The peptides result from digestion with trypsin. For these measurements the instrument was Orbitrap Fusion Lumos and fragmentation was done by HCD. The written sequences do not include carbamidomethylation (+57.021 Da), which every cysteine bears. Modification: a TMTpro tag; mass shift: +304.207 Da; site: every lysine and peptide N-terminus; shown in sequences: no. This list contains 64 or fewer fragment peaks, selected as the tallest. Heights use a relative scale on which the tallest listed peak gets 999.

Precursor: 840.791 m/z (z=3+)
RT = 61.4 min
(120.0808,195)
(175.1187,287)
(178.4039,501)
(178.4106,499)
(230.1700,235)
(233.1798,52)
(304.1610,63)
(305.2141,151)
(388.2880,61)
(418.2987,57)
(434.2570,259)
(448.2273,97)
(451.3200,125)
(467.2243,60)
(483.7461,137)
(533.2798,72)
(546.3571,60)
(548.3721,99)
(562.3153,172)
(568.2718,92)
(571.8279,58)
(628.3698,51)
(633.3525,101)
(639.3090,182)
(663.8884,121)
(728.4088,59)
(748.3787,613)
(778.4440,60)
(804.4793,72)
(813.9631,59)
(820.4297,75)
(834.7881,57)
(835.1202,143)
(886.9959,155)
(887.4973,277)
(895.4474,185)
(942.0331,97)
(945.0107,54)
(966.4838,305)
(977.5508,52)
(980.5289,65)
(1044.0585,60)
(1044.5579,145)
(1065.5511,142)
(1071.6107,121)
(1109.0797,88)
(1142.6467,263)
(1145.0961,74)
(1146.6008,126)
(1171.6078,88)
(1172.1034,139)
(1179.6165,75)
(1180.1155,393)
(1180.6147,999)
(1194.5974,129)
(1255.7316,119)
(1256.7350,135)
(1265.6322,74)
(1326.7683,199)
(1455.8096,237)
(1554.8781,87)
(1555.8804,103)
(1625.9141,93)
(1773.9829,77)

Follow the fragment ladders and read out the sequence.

The neutral mass calculated from the precursor m/z 840.791 and charge 3+ is 2519.351 Da.

For the y series, read from the C-terminus and start from water plus a proton (19.018):
y1 175.1187: +156.1009 = R
y2 304.1610: +129.0423 = E
y3 467.2243: +163.0633 = Y
y4 568.2718: +101.0475 = T
y5 639.3090: +71.0372 = A
y6 1071.6107: +432.3017 = K(+304.21)
y7 1142.6467: +71.0360 = A
y8 1255.7316: +113.0849 = L/I
y9 1326.7683: +71.0367 = A
y10 1455.8096: +129.0413 = E
y11 1554.8781: +99.0685 = V
y12 1625.9141: +71.0360 = A
Between the last y ion and the whole peptide (MH+): 894.44 = a gap, left open

b-ion series, N-terminus onward, starting at 1.007 (a proton):
b1 434.2570: +433.2497 = E with the terminal +304.21
b2 562.3153: +128.0583 = Q
b3 633.3525: +71.0372 = A
b4 748.3787: +115.0262 = D
b5 895.4474: +147.0687 = F
b6 966.4838: +71.0364 = A
b7 1065.5511: +99.0673 = V
b8 1194.5974: +129.0463 = E
b9 1265.6322: +71.0348 = A

The peptide EQADFAVEALAKATYER is the match, with a theoretical mass of 2519.352 Da. The masses do not tell L from I, so that choice is not read from the ladders.

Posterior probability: 99%
Assigned peaks:
  748.3787 b4
  966.4838 b6
  175.1187 y1
  887.4973 y13++ iso1
  1142.6467 y7
  434.2570 b1
  1455.8096 y10
  1326.7683 y9
  120.0808 Imm-F
  895.4474 b5
  639.3090 y5
  562.3153 b2
  886.9959 y13++
  305.2141 cleaved tag
  1044.5579 y16++ iso1
  835.1202 p-NH3+++
  1065.5511 b7
  1256.7350 y8 iso1
  1194.5974 b8
  1071.6107 y6
  663.8884 y9++
  1255.7316 y8
  1555.8804 y11 iso1
  633.3525 b3
  1625.9141 y12
  568.2718 y4
  1554.8781 y11
  1265.6322 b9
  304.1610 y2
  467.2243 y3
  1044.0585 y16++
  728.4088 y10++
  571.8279 y7++
  834.7881 p-H2O+++
  628.3698 y8++